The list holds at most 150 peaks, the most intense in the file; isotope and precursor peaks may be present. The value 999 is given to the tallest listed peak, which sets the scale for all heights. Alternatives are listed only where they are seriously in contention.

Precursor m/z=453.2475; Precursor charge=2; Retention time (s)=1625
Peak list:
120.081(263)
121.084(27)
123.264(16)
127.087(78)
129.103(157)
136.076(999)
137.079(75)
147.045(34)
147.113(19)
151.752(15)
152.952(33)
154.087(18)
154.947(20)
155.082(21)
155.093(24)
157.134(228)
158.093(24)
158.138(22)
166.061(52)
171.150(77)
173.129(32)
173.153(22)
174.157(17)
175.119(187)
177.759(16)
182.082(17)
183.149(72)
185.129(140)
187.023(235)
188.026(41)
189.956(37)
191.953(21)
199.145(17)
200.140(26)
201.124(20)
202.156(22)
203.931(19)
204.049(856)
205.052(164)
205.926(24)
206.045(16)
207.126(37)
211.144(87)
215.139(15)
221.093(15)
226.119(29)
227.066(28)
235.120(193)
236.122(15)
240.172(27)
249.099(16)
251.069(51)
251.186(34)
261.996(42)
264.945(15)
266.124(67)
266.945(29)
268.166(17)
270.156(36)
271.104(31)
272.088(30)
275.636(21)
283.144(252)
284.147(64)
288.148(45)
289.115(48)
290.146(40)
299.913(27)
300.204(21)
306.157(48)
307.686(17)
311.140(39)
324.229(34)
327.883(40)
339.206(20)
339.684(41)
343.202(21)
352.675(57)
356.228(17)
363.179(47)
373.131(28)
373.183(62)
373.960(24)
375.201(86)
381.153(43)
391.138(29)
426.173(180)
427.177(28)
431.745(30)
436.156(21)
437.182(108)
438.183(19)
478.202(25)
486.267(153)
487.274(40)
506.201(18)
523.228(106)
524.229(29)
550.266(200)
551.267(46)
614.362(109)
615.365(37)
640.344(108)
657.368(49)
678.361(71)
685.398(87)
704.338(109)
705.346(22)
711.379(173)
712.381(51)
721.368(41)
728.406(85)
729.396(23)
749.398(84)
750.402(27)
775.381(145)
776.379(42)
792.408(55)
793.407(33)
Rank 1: IAK(+43.01)LM(+15.99)DR
Match confidence: 90%
PTMs: carbamylation on K3 and oxidation on M5
Calculated monoisotopic mass: 904.4800 Da
Intensity explained: 23%
Bond coverage: 6 of 6
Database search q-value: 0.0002
Neutral mass: 904.480 Da
Order taken from the database: none
Peak annotations: 157.134 -> a(2); 158.093 -> y(1)-NH3; 158.138 -> a(2) 13C; 175.119 -> y(1); 185.129 -> b(2); 275.636 -> y(4) 2+; 290.146 -> y(2); 339.206 -> b(3)-NH3; 352.675 -> y(5)-NH3 2+; 356.228 -> b(3); 373.183 -> y(3)-CH4SO; 437.182 -> y(3); 438.183 -> y(3) 13C; 486.267 -> y(4)-CH4SO; 487.274 -> y(4)-CH4SO 13C; 550.266 -> y(4); 551.267 -> y(4) 13C; 657.368 -> y(5)-CH4SO; 704.338 -> y(5)-NH3; 705.346 -> y(5)-NH3 13C; 721.368 -> y(5); 728.406 -> y(6)-CH4SO; 775.381 -> y(6)-NH3; 776.379 -> y(6)-NH3 13C; 792.408 -> y(6); 793.407 -> y(6) 13C

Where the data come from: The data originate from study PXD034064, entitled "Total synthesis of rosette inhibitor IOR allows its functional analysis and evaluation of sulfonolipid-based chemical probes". The digest was prepared with trypsin.